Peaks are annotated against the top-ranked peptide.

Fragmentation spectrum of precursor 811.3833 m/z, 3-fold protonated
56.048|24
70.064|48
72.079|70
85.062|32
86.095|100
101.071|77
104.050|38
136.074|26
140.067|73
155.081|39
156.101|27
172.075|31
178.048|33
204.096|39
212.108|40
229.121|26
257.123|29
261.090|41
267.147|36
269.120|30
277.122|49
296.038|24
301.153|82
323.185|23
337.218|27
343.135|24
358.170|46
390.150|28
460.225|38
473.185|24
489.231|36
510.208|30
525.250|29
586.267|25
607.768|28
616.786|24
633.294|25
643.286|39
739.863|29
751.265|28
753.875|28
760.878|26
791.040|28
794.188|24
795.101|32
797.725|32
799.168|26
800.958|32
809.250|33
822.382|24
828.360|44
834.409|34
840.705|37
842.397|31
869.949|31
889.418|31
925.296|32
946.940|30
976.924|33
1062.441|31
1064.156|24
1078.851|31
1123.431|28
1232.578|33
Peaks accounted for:
204.096 y3 +GGA
301.153 y4 +P
358.170 y5 +G
586.267 y7 +PM
643.286 y8 +G
828.360 y11 +GGA
277.122 b2 +FE
1232.578 b10
70.064 immonium P
86.095 immonium L/I
101.071 immonium Q
104.050 immonium M
Suggested sequence: FESLQEELQQMLQGGAGPMGPGGA [good, 90%]
PTMs: none; Elemental formula: C103H162N28O36S2; Monoisotopic mass: 2431.1148 Da; Precursor error: +5.5 ppm; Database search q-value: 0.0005; Species: Haloferax mediterranei; Residues the ladder does not order: F1-E2, S3-Q10, M11-Q13, G14-A16, P18-M19, G22-A24

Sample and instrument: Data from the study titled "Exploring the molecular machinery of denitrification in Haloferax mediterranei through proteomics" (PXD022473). Sample species: Haloferax mediterranei ATCC 33500. Sample conditions: strain: R-4 (ATCC 33500); material: membrane fraction (detergent micelles); genotype: wild type; treatment: anaerobic with 50 mM nitrate (denitrifying); time: 6 days anaerobic incubation; medium: 20% salt water with 0.5% yeast extract; extract: Triton X-100 solubilised membrane proteins; method: reversed-phase peptide LC, positive ESI QTOF, Auto MS/MS. The protease here was trypsin. Fragmentation mode: CID.